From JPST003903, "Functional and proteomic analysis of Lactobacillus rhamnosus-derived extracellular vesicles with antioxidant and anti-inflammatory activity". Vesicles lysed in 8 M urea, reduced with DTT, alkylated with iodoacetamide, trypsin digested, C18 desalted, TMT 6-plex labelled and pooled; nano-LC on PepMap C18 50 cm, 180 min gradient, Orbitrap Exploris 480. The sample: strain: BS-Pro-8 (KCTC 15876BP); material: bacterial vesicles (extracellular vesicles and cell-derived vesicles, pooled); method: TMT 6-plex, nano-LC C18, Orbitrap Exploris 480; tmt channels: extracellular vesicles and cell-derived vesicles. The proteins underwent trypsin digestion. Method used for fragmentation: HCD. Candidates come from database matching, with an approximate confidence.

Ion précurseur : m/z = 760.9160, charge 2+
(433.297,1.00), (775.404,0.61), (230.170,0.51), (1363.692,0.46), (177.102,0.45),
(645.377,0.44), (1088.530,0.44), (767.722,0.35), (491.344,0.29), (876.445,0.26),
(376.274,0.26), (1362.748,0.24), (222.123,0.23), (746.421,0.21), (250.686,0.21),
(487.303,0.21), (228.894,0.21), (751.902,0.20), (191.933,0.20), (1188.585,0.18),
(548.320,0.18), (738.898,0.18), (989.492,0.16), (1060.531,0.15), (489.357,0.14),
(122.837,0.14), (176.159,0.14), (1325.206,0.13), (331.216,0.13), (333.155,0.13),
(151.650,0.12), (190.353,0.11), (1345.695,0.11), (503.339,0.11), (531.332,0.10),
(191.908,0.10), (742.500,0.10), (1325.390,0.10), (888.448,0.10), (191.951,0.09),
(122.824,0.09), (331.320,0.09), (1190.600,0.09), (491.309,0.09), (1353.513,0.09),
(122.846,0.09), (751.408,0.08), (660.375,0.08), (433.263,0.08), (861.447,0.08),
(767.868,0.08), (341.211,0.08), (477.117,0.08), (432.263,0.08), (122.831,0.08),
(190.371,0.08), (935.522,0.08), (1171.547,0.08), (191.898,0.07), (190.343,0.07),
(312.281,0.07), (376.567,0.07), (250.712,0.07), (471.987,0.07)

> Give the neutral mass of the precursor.
M = (m/z − 1.00728) × 2 = 1519.817 Da.

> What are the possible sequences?
[+229.1629]-TTVEDTPN[+0.9840]GK[+229.1629] - near certain, 99%

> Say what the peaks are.
376.274 [y1], 433.297 [y2], 548.320 [y3], 645.377 [y4], 746.421 [y5], 861.447 [y6], 1190.600 [y9], 331.216 [b1], 432.263 [b2], 531.332 [b3], 660.375 [b4], 775.404 [b5], 876.445 [b6], 1088.530 [b8], 503.339 [a3], 1060.531 [a8], 751.902 [prec-H2O²⁺], 230.170 [whole tag]

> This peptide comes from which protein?
Pyruvate kinase (pyk, A0A7Y7UHL5), residues 74 to 83.

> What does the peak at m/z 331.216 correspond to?
The peak at m/z 331.216 comes from b1, that is, the first residue (T), charge 1+.

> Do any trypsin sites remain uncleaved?
None.

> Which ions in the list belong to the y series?
y1, y2, y3, y4, y5, y6 and y9.